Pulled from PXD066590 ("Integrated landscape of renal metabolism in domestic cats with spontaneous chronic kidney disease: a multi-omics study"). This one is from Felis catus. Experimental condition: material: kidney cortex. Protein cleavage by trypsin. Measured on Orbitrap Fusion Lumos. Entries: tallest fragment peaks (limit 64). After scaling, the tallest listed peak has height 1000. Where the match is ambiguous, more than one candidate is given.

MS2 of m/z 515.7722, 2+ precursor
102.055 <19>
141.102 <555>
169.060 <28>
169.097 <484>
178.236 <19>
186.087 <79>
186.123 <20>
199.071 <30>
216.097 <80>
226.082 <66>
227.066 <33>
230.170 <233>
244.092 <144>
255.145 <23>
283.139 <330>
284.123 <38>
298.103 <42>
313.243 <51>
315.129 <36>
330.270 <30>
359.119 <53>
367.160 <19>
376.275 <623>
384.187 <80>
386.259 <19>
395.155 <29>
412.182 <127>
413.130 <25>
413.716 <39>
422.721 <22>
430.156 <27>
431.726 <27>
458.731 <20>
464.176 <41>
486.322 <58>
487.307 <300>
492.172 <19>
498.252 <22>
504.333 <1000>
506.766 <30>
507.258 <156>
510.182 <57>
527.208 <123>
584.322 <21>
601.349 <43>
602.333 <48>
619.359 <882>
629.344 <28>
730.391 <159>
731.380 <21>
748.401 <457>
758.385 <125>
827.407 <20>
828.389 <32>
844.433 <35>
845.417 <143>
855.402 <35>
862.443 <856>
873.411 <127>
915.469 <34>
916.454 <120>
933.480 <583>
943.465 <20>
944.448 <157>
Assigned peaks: y1 +K[+229.1629] at 376.275, y2 +Q at 504.333, y3 +D at 619.359, y6 +DGA at 862.443, y6++ at 431.726, b2 +AP at 169.097, b3 +D at 284.123, b5 +GA at 412.182, b6 +D at 527.208, y2-H2O at 486.322, y2-NH3 at 487.307, y3-H2O at 601.349, y3-NH3 at 602.333, y5-NH3 at 730.391, y6-H2O at 844.433, y6-NH3 at 845.417, y6-H2O++ at 422.721, a2 at 141.102, a5 at 384.187, precursor-H2O++ at 506.766, precursor-NH3++ at 507.258, int DQ-CO at 216.097, int DQ at 244.092, int ADQ at 315.129, int DGAD at 359.119, tag ion at 230.170
Best candidate: APDGADQK[+229.1629], probability 70%